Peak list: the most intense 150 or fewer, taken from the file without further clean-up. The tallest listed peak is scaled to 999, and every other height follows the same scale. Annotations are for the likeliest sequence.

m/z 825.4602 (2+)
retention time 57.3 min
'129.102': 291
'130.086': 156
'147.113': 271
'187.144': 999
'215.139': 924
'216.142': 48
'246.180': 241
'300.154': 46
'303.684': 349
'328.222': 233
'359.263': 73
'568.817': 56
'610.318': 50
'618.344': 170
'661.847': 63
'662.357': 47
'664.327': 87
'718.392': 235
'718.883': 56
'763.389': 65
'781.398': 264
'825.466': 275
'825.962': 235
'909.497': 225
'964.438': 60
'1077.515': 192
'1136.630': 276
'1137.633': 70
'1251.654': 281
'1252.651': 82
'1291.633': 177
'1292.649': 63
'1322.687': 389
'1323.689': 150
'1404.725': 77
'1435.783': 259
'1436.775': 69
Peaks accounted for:
  129.102 y1-H2O
  130.086 y1-NH3
  147.113 y1
  187.144 a2
  215.139 b2
  216.142 b2 13C
  246.180 y2
  300.154 int IAD
  328.222 b3
  359.263 y3
  568.817 y11++
  610.318 b7-H2O
  618.344 y6
  661.847 y13++
  718.392 y14++
  763.389 y7-H2O
  781.398 y7
  909.497 y8
  1136.630 y11
  1137.633 y11 13C
  1251.654 y12
  1252.651 y12 13C
  1291.633 b13
  1322.687 y13
  1323.689 y13 13C
  1404.725 b14
  1435.783 y14
  1436.775 y14 13C
Putative peptide: TIIADGGIKYSGDIVK (confidence 99%)
Calculated monoisotopic mass: 1648.9036 Da
Error: +1.4 ppm
Intensity explained: 82%
Bond coverage: 10 of 15
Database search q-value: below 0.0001
Species: Streptococcus mutans
Neutral mass: 1648.906 Da
Stretches of unproven order: T1-I2, G6-I8, S11-D13

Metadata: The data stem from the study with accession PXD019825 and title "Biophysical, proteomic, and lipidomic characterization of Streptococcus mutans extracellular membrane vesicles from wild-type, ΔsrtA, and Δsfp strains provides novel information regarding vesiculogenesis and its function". In terms of species, the sample is from Streptococcus mutans serotype C. Conditions of this sample: material: cytoplasmic membrane; medium: Terleckyj defined medium; genotype: wild type. Digest: trypsin. Note that the instrument was Q Exactive HF.